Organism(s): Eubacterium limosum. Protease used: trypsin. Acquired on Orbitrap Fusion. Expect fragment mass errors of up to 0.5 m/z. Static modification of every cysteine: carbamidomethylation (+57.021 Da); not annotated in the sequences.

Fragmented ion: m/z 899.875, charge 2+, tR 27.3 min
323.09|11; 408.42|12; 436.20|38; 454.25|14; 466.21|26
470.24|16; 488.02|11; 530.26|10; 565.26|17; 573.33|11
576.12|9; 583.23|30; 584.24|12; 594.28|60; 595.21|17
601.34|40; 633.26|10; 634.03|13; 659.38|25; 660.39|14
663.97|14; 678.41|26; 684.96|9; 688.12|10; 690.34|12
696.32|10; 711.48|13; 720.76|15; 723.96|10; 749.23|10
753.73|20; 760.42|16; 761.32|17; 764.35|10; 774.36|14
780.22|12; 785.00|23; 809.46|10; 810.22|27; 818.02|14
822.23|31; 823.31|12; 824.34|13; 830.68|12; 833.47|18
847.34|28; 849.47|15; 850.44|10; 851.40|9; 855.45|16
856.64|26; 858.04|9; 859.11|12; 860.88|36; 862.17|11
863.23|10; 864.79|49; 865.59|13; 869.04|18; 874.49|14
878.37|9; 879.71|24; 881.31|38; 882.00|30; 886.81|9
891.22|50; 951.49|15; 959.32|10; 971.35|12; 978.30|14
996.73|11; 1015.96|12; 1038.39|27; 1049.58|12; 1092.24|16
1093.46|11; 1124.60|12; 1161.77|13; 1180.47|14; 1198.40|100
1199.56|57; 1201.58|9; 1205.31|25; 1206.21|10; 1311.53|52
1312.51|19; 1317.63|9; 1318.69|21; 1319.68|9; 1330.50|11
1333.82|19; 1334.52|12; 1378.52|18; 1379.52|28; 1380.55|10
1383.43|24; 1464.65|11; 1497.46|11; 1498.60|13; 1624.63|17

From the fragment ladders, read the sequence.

The precursor is at m/z 899.875, its charge is 2+, and its neutral mass is 1797.735 Da.

The y ions, taken from the C-terminus, build up from water plus a proton (19.018):
y ion 466.21: +447.19 = a gap of unknown composition
y ion 594.28: +128.07 = K/Q
y ion 822.23: +227.95 = a mass that would fit D + L/I, or E + V, or M + P, or N + N
y ion 951.49: +129.26 = E
y ion 1038.39: +86.90 = S
y ion 1198.40: +160.01 = C(+57.02)
y ion 1311.53: +113.13 = L/I
y ion 1497.46: +185.93 = a mass that would fit W, or A + D, or E + G, or S + V
End of the y ladder to MH+: 301.28 = a mass that would fit D + W

b ions in order from the N-terminus, measured from a proton (1.007):
b ion 488.02: +487.01 = a gap of unknown composition
b ion 601.34: +113.32 = L/I
b ion 761.32: +159.98 = C(+57.02)
b ion 1092.24: +330.92 = a gap of unknown composition
b ion 1205.31: +113.07 = L/I
b ion 1464.65: +259.34 = a mass that would fit C(+57.02) + V, or K/Q + M
b ion 1624.63: +159.98 = C(+57.02)
Final b -> MH+ less water: 156.10 = R

From b 1092.24, y 822.23 and the neutral mass: 114.72 = D
From b 1464.65, y 466.21 and the neutral mass: 131.11 = M

Result: {301.28}{185.93}LCSEDL(K/Q)MCR, incomplete where a mass is shown. Read L as L or I.

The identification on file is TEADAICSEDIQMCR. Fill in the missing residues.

TEA accounts for the 301.28 gap (calc. 301.127).
DA accounts for the 185.93 gap (calc. 186.064).
Calculated mass 1797.733 Da; observed 1797.735 Da.

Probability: 99%
Assignments: 466.21 (y3); 470.24 (b5-H2O); 488.02 (b5); 573.33 (a6); 576.12 (y4-H2O); 583.23 (b6-H2O); 584.24 (b6-H2O isotope); 594.28 (y4); 595.21 (y4 isotope); 601.34 (b6); 761.32 (b7); 785.00 (y13++); 822.23 (y6); 823.31 (y6 isotope); 849.47 (y14++); 891.22 (precursor-H2O++); 951.49 (y7); 959.32 (b9-H2O); 1038.39 (y8); 1092.24 (b10); 1180.47 (y9-H2O); 1198.40 (y9); 1199.56 (y9 isotope); 1205.31 (b11); 1206.21 (b11 isotope); 1311.53 (y10); 1312.51 (y10 isotope); 1464.65 (b13); 1497.46 (y12); 1498.60 (y12 isotope); 1624.63 (b14)